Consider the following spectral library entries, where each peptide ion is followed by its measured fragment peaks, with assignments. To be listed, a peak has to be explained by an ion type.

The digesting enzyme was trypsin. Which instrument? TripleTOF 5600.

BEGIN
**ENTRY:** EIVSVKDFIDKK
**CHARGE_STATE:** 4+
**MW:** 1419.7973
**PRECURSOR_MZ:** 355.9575
120.08 : 6 [immonium F] | 129.10 : 28 [y1-H2O] | 147.11 : 8 [y1] |
187.11 : 5 [y3-NH3++] | 215.14 : 10 [a2] | 225.13 : 4 [b2-H2O] |
228.17 : 4 [internal-VK] | 244.13 : 14 [internal-KD] | 257.20 : 7 [y2-H2O] |
275.21 : 38 [y2] | 372.22 : 6 [y3-H2O] | 376.19 : 7 [internal-DFI] |
390.24 : 45 [y3] | 430.23 : 22 [internal-SVKD] | 503.31 : 14 [y4] |
650.38 : 22 [y5] | 747.40 : 13 [y6-H2O] | 765.40 : 23 [y6] |
876.49 : 10 [y7-NH3] | 893.51 : 24 [y7] | 992.58 : 11 [y8] |
1061.60 : 5 [y9-H2O] | 1079.61 : 100 [y9] | 1178.68 : 37 [y10]
END
Posterior probability: 0.99

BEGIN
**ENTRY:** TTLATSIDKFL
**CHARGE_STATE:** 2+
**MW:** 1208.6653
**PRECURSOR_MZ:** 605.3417
120.08 : 24 [immonium F] | 185.09 : 14 [b2-H2O] | 203.10 : 19 [b2] |
244.13 : 28 [internal-DK] | 279.17 : 14 [y2] | 298.17 : 57 [b3-H2O] |
316.19 : 26 [b3] | 387.22 : 25 [b4] | 407.26 : 22 [y3] |
488.28 : 15 [b5] | 495.29 : 15 [y9-H2O++] | 522.30 : 27 [y4] |
557.30 : 16 [b6-H2O] | 575.31 : 14 [b6] | 635.37 : 28 [y5] |
722.41 : 55 [y6] | 785.39 : 14 [b8-H2O] | 823.45 : 100 [y7] |
876.48 : 36 [y8-H2O] | 894.48 : 76 [y8] | 931.52 : 26 [b9] |
989.55 : 14 [y9-H2O] | 1007.57 : 30 [y9] | 1060.57 : 19 [b10-H2O] |
1078.59 : 17 [b10] | 1209.68 : 46 [prec]
END
Posterior probability: 0.99

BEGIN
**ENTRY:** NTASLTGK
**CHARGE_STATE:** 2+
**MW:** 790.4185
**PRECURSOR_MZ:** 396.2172
129.10 : 9 [y1-H2O] | 130.09 : 5 [y1-NH3] | 147.11 : 4 [y1] |
186.12 : 4 [y2-H2O] | 188.10 : 18 [a2] | 204.13 : 21 [y2] |
216.10 : 34 [b2] | 269.12 : 7 [b3-H2O] | 270.11 : 10 [b3-NH3] |
305.18 : 35 [y3] | 387.21 : 61 [prec-H2O++] | 418.26 : 21 [y4] |
505.30 : 100 [y5] | 558.32 : 9 [y6-H2O] | 576.33 : 77 [y6] |
659.37 : 7 [y7-H2O] | 677.39 : 18 [y7]
END
Posterior probability: 0.99

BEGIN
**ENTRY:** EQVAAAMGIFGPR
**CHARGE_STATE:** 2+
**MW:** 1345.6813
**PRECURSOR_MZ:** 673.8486
240.10 : 23 [b2-H2O] | 241.08 : 13 [b2-NH3] | 258.11 : 48 [b2] |
329.19 : 13 [y3] | 339.17 : 34 [b3-H2O] | 357.17 : 16 [b3] |
410.20 : 35 [b4-H2O] | 476.26 : 19 [y4] | 481.24 : 14 [b5-H2O] |
499.25 : 12 [b5] | 570.28 : 19 [b6] | 646.36 : 66 [y6] |
777.41 : 74 [y7] | 848.44 : 88 [y8] | 919.48 : 93 [y9] |
990.51 : 100 [y10] | 1089.57 : 39 [y11]
END
Posterior probability: 0.99